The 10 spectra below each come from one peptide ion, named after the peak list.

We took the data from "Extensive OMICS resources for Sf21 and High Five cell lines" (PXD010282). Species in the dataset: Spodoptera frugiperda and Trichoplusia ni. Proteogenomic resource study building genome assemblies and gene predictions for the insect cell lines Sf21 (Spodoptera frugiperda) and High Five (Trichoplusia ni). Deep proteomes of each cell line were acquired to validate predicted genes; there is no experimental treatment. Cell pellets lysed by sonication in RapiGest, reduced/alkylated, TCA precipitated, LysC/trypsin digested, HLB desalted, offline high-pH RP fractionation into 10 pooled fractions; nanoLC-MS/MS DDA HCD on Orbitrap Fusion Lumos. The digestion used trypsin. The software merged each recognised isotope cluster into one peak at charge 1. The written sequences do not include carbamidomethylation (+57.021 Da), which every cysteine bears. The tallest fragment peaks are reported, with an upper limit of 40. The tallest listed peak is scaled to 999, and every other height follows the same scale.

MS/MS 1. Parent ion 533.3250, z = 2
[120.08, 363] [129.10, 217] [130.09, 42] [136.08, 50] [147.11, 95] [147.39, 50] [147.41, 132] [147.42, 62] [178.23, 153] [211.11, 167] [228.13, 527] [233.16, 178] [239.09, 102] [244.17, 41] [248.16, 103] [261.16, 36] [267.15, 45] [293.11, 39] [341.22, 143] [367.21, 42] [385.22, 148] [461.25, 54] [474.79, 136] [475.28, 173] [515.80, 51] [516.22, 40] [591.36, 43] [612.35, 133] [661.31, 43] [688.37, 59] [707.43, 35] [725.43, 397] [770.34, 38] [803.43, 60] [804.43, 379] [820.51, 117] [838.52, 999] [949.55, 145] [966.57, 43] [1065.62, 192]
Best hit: VQILNIHTK
Estimated confidence: confident, 99%
Ions assigned:
y1-H2O: 129.10
y1-NH3: 130.09
y1: 147.11
b2-NH3: 211.11
b2: 228.13
y2: 248.16
b3: 341.22
y3-H2O: 367.21
y3: 385.22
y8-H2O²⁺: 474.79
y8-NH3²⁺: 475.28
y5: 612.35
y6: 725.43
y7-H2O: 820.51
y7: 838.52
y8-NH3: 949.55
y8: 966.57

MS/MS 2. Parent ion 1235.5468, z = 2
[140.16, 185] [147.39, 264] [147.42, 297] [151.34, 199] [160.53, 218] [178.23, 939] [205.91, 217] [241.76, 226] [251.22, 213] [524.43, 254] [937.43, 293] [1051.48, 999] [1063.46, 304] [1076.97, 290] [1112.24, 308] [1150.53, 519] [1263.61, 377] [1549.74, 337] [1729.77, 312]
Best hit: FQSGDEQETNAIVNLNDCPYR
Estimated confidence: fairly confident, 90%
Ions assigned:
y7: 937.43
y8: 1051.48
y9: 1150.53
y10: 1263.61
y13: 1549.74

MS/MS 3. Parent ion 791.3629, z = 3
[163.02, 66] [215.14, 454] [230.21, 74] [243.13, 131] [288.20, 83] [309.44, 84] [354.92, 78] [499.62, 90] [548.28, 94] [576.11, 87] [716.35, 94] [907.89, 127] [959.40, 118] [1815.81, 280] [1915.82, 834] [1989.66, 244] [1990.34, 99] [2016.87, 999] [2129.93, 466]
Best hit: ELLTTMGDRFTDDDVDEMLR
Estimated confidence: fairly confident, 90%
Ions assigned:
a2: 215.14
b2: 243.13
y2: 288.20
y4: 548.28
y15²⁺: 907.89
y16: 1915.82
y17: 2016.87
y18: 2129.93

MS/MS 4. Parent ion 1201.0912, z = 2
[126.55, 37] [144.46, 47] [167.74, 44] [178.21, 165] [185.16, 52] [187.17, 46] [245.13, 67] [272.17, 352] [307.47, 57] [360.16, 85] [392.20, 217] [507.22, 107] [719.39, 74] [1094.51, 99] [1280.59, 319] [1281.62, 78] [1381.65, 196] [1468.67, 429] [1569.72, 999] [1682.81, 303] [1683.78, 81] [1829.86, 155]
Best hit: IVDPFFITSTGENYMSVVEPR
Estimated confidence: fairly confident, 90%
Ions assigned:
a2: 185.16
internal PF: 245.13
y2: 272.17
internal DPF: 360.16
internal PFF: 392.20
internal DPFF: 507.22
y11: 1280.59
y12: 1381.65
y13: 1468.67
y14: 1569.72
y15: 1682.81
y16: 1829.86

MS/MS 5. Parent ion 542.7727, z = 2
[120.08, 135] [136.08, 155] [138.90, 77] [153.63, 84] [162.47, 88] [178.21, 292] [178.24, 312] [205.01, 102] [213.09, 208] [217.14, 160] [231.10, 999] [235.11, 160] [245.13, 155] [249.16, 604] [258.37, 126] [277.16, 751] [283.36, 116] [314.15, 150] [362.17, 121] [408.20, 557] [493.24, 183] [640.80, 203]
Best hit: YIMISFVDP
Estimated confidence: fairly confident, 90%
Ions assigned:
Imm-F: 120.08
Imm-Y: 136.08
y2-H2O: 213.09
internal IM-CO: 217.14
y2: 231.10
internal SF: 235.11
internal IM: 245.13
a2: 249.16
b2: 277.16
internal FVD: 362.17
b3: 408.20

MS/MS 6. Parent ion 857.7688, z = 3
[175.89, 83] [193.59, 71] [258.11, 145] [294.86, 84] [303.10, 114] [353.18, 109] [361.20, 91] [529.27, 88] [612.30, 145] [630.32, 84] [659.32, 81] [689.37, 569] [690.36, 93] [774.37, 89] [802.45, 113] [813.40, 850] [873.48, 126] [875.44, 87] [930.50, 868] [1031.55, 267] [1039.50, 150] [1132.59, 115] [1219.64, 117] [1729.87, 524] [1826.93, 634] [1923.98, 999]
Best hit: STSLSTAPPPPASSASTTGALGEQLSR
Estimated confidence: fairly confident, 90%
Ions assigned:
b3-H2O: 258.11
internal PPAS: 353.18
b7-H2O: 630.32
y6: 689.37
y7: 802.45
y8: 873.48
y9: 930.50
y10: 1031.55
y11: 1132.59
y12: 1219.64
y18: 1729.87
y19: 1826.93
y20: 1923.98

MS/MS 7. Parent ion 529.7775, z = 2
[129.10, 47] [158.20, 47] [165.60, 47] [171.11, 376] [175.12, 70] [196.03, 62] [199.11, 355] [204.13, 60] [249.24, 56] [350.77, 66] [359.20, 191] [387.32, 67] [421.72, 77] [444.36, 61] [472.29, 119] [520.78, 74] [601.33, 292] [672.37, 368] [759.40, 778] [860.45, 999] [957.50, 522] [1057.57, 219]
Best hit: TPTSAELSPR
Estimated confidence: confident, 99%
Ions assigned:
a2: 171.11
y1: 175.12
b2: 199.11
y3: 359.20
y8-H2O²⁺: 421.72
y4: 472.29
precursor-H2O²⁺: 520.78
y5: 601.33
y6: 672.37
y7: 759.40
y8: 860.45
y9: 957.50

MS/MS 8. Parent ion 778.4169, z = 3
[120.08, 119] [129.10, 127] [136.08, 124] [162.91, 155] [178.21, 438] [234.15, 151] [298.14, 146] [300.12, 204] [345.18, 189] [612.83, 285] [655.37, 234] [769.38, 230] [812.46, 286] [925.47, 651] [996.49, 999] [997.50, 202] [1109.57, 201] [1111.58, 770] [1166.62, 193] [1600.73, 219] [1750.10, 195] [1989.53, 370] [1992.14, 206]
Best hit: TTRPLKDPSDLIAFSETVQSK
Estimated confidence: fairly confident, 90%
Ions assigned:
Imm-F: 120.08
y1-H2O: 129.10
y2: 234.15
internal DPS: 300.12
y3-NH3: 345.18
b11²⁺: 612.83
b7: 812.46
y8: 925.47
y9: 996.49
y10: 1109.57
b10: 1111.58

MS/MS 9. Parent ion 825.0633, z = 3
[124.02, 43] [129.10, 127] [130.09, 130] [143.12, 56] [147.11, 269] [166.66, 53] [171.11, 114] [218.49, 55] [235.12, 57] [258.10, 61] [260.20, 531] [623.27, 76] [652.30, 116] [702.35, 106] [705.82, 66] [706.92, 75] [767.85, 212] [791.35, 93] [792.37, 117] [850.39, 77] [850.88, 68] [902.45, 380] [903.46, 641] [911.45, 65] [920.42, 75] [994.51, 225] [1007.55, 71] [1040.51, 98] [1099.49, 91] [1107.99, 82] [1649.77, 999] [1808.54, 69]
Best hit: VATNEHLDHNNPHTFEIEDLK
Estimated confidence: fairly confident, 90%
Ions assigned:
y1-H2O: 129.10
y1-NH3: 130.09
a2: 143.12
y1: 147.11
b2: 171.11
y2: 260.20
b6: 652.30
y15²⁺: 911.45
y8: 994.51

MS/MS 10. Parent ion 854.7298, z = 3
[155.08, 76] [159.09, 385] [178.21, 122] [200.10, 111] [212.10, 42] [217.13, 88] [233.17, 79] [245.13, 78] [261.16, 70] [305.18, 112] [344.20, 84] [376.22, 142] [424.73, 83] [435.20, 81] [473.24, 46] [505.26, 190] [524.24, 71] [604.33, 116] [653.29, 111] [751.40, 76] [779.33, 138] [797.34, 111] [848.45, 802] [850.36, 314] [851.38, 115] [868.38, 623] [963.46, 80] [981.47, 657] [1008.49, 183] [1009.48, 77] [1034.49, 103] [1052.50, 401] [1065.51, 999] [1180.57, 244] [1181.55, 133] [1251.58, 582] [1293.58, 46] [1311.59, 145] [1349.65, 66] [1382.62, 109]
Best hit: EVSHAEGSALAQMWGCPFVEASAK
Estimated confidence: confident, 99%
Ions assigned:
Imm-W: 159.09
internal AQ: 200.10
internal PF-CO: 217.13
internal PF: 245.13
y3: 305.18
internal PFV: 344.20
y4: 376.22
y8²⁺: 424.73
b4-H2O: 435.20
internal PFVE: 473.24
y5: 505.26
b5: 524.24
y6: 604.33
b6: 653.29
y7: 751.40
b8-H2O: 779.33
b8: 797.34
y8: 848.45
b9-H2O: 850.36
b9: 868.38
b10-H2O: 963.46
b10: 981.47
y9: 1008.49
b11-H2O: 1034.49
b11: 1052.50
y10: 1065.51
b12: 1180.57
y11: 1251.58
b13-H2O: 1293.58
b13: 1311.59
y12: 1382.62